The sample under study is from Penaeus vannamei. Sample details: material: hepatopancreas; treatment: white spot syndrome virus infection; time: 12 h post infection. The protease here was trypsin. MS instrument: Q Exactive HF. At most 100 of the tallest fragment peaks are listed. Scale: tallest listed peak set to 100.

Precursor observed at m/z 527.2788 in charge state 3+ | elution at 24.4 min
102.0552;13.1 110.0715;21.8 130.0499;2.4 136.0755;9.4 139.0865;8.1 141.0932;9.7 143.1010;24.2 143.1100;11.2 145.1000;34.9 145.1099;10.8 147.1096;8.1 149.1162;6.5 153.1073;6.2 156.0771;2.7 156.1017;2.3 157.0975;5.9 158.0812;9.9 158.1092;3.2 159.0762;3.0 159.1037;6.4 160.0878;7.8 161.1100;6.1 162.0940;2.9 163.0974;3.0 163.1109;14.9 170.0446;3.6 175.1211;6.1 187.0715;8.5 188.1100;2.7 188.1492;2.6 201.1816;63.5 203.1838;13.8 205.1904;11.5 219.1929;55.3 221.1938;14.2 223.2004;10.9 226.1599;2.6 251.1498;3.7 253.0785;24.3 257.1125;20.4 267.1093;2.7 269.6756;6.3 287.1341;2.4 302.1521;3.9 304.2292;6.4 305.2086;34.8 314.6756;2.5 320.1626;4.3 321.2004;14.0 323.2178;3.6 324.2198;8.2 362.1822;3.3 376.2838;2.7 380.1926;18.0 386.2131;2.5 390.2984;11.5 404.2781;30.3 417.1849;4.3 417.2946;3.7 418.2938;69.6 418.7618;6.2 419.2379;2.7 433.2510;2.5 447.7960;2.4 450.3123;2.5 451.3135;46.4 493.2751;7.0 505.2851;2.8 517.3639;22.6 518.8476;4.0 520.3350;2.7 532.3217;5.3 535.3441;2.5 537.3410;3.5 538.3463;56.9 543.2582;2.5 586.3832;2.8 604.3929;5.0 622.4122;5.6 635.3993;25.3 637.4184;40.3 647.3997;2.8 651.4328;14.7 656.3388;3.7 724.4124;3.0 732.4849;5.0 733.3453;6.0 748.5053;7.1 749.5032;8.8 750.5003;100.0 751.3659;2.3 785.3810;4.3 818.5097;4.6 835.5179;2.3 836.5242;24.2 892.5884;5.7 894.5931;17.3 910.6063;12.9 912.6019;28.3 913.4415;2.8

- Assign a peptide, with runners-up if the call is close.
  LEHLYEAGESK[iTRAQ8plex]
Assignment confidence: confident

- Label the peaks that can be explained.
  451.3135 = y1, 226.1599 = y1++, 538.3463 = y2, 269.6756 = y2++, 724.4124 = y4, 380.1926 = b3, 493.2751 = b4, 656.3388 = b5, 785.3810 = b6, 913.4415 = b8, 520.3350 = y2-H2O, 362.1822 = b3-H2O, 102.0552 = Imm-E, 110.0715 = Imm-H, 136.0755 = Imm-Y

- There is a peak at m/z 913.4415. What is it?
  The peak at m/z 913.4415 belongs to b8, i.e. the first 8 residues (LEHLYEAG), charge 1+.

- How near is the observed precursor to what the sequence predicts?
  The m/z should be 527.2805 in theory, so the error is -3.2 ppm.

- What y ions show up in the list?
  y1, y2 and y4.

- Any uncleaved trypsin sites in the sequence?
  Missed cleavages: none.